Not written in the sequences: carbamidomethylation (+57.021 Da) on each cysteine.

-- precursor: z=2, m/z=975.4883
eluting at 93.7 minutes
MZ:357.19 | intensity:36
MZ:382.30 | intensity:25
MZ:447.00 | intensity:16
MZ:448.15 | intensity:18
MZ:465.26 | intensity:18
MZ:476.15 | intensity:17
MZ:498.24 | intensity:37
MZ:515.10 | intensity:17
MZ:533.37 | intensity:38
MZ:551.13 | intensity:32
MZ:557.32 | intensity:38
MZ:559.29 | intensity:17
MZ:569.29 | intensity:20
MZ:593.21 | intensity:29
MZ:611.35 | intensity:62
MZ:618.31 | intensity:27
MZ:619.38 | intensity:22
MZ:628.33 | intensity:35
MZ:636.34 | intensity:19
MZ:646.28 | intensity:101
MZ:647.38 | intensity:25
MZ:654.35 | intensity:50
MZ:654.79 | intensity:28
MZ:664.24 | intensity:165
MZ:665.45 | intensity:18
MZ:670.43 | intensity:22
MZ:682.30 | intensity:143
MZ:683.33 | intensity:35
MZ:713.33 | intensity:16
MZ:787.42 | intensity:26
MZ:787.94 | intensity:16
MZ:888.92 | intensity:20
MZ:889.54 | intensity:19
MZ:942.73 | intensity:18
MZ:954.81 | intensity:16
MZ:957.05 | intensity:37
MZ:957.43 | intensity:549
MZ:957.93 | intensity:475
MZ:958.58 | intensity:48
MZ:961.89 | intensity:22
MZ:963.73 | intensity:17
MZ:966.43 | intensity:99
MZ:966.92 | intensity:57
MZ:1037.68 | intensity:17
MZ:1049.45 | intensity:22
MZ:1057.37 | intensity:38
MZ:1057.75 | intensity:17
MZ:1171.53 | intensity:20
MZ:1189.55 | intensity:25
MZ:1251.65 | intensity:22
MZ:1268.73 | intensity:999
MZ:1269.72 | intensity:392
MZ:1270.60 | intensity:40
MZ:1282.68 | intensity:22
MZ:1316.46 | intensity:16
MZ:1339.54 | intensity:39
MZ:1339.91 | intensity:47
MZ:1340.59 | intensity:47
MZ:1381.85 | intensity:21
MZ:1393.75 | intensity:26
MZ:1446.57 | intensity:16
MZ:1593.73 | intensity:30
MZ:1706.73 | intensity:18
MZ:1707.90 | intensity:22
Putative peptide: SSYSSGIPNSNSVLAELPK (0.99)
Mods: none; Formula: C84H136N22O31; Calculated monoisotopic mass: 1948.9742 Da; Explained intensity: 48%; Source protein: Uncharacterized protein (AB1Y20_005325, A0AB34J5M3); Protein positions: 374-392; Organism: Prymnesium parvum; Neutral mass: 1948.962 Da
Fragment annotation:
357.19 y3
551.13 b6-H2O
557.32 y5
569.29 b6
654.35 a7
664.24 b7-H2O
670.43 y6
682.30 b7
683.33 b7 13C
966.43 parent-H2O++
1251.65 y12-NH3
1268.73 y12
1269.72 y12 13C
1381.85 y13
1393.75 b14
1593.73 b16

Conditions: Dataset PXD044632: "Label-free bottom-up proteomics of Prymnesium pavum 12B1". This sample is of Prymnesium parvum origin. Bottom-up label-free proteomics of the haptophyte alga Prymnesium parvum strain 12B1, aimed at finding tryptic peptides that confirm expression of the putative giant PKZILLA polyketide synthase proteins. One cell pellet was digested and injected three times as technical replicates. Experimental condition: strain: 12B1; material: lyophilized cell pellet; extract: tryptic peptides (urea/SDS lysate). The protease here was trypsin. Fragmentation was carried out by CID, with Orbitrap Fusion as the instrument. Fragment m/z values are accurate only to about 0.5.